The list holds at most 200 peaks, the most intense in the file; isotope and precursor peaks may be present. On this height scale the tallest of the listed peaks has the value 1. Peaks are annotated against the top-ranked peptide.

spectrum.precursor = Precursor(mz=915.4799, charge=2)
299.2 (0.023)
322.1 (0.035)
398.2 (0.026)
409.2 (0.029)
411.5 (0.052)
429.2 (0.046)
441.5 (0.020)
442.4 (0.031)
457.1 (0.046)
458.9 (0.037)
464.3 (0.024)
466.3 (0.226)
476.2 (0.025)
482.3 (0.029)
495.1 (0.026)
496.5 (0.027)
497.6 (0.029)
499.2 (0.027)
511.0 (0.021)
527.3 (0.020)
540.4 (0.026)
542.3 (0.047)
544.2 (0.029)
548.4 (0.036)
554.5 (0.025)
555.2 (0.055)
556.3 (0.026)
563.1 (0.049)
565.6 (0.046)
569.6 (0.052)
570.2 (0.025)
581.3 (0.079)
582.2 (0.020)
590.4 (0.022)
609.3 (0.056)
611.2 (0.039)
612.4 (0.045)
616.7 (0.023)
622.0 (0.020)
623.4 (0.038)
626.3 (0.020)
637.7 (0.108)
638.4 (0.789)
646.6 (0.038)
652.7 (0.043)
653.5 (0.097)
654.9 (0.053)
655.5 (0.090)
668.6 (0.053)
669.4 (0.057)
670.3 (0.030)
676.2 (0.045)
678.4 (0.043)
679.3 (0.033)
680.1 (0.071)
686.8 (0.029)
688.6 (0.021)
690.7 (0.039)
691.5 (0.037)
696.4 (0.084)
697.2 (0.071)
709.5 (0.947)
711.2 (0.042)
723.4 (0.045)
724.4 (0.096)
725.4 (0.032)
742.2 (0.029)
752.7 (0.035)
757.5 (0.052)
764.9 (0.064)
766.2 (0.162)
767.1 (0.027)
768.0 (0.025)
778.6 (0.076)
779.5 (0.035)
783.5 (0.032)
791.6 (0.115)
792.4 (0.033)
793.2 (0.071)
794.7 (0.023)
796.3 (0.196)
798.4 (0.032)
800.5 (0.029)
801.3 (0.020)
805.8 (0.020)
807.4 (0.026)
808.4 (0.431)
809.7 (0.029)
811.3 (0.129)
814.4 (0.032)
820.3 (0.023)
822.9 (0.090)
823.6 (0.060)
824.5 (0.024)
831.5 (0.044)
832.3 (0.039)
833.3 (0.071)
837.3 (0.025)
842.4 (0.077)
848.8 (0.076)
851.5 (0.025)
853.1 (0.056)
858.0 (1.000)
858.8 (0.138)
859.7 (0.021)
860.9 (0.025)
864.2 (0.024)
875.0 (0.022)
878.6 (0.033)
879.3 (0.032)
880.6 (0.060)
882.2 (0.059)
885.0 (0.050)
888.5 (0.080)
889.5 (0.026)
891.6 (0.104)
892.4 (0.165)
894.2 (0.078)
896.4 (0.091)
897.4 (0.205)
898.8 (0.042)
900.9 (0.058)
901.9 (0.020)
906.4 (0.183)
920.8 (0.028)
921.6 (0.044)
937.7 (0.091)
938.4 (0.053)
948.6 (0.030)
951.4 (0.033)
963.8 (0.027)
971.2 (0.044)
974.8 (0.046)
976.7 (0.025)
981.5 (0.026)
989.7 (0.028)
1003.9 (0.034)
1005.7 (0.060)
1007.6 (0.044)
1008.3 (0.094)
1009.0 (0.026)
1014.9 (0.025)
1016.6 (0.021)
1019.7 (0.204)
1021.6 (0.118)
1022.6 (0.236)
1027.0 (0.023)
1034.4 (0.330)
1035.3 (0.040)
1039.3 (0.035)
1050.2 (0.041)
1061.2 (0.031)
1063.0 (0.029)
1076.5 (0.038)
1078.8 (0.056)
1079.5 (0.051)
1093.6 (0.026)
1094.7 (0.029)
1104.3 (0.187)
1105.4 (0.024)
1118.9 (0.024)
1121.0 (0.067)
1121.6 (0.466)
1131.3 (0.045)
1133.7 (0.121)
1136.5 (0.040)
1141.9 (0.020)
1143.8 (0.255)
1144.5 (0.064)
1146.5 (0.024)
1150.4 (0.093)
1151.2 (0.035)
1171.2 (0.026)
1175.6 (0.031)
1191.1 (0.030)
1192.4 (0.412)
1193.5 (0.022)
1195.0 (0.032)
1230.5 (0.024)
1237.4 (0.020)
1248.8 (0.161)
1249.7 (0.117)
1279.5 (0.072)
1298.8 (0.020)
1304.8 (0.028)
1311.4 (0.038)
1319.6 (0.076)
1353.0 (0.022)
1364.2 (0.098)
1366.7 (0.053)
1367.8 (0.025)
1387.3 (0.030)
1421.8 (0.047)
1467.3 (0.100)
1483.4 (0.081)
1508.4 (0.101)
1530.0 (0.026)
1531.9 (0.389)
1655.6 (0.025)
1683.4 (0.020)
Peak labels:
- b3, 299.2
- y3, 409.2
- y4, 466.3
- y5, 581.3
- y6, 638.4
- y7, 709.5
- b8, 796.3
- y8, 808.4
- b9-H2O, 891.6
- b9-NH3, 892.4
- parent-H2O++, 906.4
- y10-H2O, 1016.6
- b10, 1022.6
- y10, 1034.4
- y10 iso1, 1035.3
- b11, 1121.6
- y11, 1133.7
- b12-NH3, 1175.6
- y12, 1248.8
- b15, 1421.8
- y15, 1531.9
What it could be:
1) LANPDADVLLVAGDGSFR [high, 99%]
Modifications: none; Elemental formula: C80H128N22O27; Precursor mass error: +7.3 ppm; Intensity explained: 33%; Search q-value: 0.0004; Precursor neutral mass: 1828.945 Da; Residues the ladder does not order: L1-N3, P4-A6, S16-R18

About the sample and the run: The study covers Acetobacterium wieringae and Anaerotignum neopropionicum DSM 3847. Sample details: strain: Acetobacterium wieringae strain JM + Anaerotignum neopropionicum DSM 3847; material: cell pellet; treatment: carbon monoxide with 20 mM acetate; medium: basal medium with 1 mM formate, 0.1 g/L yeast extract, 20 mM acetate, CO/N2/CO2 (50:30:20) headspace; time: day 4; extract: SDS lysate, in-gel trypsin digest; fraction: gel slice 2. Protease for the digest: trypsin. Setup: LTQ Orbitrap, CID. MS2 resolution: low (0.5 m/z tolerance).